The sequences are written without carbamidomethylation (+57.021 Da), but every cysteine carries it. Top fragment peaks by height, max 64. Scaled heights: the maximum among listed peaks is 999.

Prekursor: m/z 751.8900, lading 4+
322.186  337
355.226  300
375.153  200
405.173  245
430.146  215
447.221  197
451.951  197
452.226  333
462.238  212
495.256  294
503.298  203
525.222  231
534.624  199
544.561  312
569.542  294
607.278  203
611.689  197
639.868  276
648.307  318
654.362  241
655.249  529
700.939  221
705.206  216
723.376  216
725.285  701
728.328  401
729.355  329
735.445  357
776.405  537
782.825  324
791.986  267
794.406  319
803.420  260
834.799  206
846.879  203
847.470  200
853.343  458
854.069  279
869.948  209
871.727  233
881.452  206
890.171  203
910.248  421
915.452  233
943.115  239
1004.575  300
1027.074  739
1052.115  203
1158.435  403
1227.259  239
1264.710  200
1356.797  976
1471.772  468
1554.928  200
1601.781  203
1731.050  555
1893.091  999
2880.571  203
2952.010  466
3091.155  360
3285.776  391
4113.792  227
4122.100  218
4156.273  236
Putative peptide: SHEGNEAQVCYFIIQLLLLKPNDFR, probability 90%
Formula: C136H210N36O39S
Bond coverage: 10 of 24
Organism: Mus musculus
Observed mass: 3003.531 Da
Labelled peaks: {"322.186": "y2", "648.307": "y5", "725.285": "b7", "735.445": "y12++", "776.405": "y6", "791.986": "y13++", "853.343": "b8", "1027.074": "y16++", "1356.797": "y11", "1893.091": "y15"}

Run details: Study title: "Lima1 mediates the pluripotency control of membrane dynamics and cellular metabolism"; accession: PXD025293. The sample under study is from Mus musculus. Recorded for this sample: treatment: proximity-dependent biotinylation of Lima1 interactors; extract: anti-biotin antibody enrichment of biotinylated peptides. For digestion, trypsin was used. Acquired on timsTOF Pro. Multiply charged fragments may be listed at their singly charged m/z, since the data were charge-deconvoluted.